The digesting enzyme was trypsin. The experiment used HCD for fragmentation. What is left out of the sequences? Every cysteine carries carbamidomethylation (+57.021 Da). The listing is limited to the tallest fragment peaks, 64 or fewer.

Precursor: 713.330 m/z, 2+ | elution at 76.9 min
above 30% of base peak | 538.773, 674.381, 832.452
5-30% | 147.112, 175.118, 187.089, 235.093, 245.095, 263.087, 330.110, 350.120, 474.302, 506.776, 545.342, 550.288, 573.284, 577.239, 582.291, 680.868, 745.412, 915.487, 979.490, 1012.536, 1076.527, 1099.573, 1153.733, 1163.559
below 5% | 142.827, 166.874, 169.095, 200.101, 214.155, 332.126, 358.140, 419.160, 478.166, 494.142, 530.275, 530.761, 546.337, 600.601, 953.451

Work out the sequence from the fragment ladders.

Precursor (2+) at m/z 713.330: neutral mass 1424.645 Da.

y ladder, starting at 19.018 for water plus a proton, read from the C-terminus:
y1 175.118: +156.100 = R
y? 474.302: +299.184 = a gap that this step does not resolve
y? 545.342: +71.040 = A
y? 674.381: +129.039 = E
y? 745.412: +71.031 = A
y? 832.452: +87.040 = S
y? 979.490: +147.038 = M(+15.99)
y? 1076.527: +97.037 = P
y? 1163.559: +87.032 = S
Interval from the last y ion to the full peptide (MH+): 262.09 = maybe D + F, or M + M; order not shown

b ladder (N-terminus first), start = proton (1.007):
b2 263.087: +262.080 = maybe D + F, or D + M(+15.99), or M + M; order not shown
b3 350.120: +87.033 = S

These singly charged ions give only part of the sequence: {262.080}SPM(ox)SAEA{299.184}R.

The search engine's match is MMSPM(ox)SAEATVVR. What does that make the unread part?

Gap 262.080 -> MM (262.081)
Gap 299.184 -> TVV (299.185)
The whole peptide comes to 1424.646 Da, against 1424.645 measured.

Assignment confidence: 99%
Peak labels:
175.118,y1
235.093,a2
245.095,PM(ox) internal
263.087,b2
332.126,SPM(ox) internal
350.120,b3
419.160,SPM(ox)S internal
474.302,y4
506.776,y10-CH4SO++
538.773,y10++
545.342,y5
550.288,y11-CH4SO++
573.284,y11-H2O++
582.291,y11++
674.381,y6
745.412,y7
832.452,y8
915.487,y9-CH4SO
979.490,y9
1012.536,y10-CH4SO
1076.527,y10
1099.573,y11-CH4SO
1163.559,y11